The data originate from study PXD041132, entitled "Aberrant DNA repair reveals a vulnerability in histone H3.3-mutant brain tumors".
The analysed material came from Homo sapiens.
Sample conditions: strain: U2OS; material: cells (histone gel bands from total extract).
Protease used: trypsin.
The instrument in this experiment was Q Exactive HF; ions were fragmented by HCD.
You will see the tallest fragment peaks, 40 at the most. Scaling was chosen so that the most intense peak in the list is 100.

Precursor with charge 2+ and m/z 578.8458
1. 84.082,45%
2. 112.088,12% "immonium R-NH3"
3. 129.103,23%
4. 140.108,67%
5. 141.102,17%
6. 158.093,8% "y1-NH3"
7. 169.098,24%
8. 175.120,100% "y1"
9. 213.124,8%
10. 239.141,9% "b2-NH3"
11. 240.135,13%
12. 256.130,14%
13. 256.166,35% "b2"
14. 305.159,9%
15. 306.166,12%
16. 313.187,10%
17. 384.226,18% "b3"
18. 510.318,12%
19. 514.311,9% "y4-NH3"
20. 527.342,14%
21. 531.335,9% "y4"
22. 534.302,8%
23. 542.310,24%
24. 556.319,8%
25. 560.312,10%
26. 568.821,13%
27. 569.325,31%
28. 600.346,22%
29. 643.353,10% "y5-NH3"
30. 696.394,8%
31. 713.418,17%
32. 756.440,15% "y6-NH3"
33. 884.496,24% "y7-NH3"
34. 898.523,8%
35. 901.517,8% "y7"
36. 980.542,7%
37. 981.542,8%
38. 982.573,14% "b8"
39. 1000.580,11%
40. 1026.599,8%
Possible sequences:
* AK[Propionyl]QLESLRR - 0.90
Elemental formula: C49H89N17O15
Monoisotopic mass: 1155.6724 Da
Cleavages seen: 4 of 8
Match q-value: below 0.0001
Source protein: Mini-chromosome maintenance complex-binding protein (MCMBP, Q9BTE3)
Protein positions: 620-628
Species: Homo sapiens
Precursor neutral mass: 1155.677 Da
Stretches of unproven order: A1-K2, L4-E5, S6-R8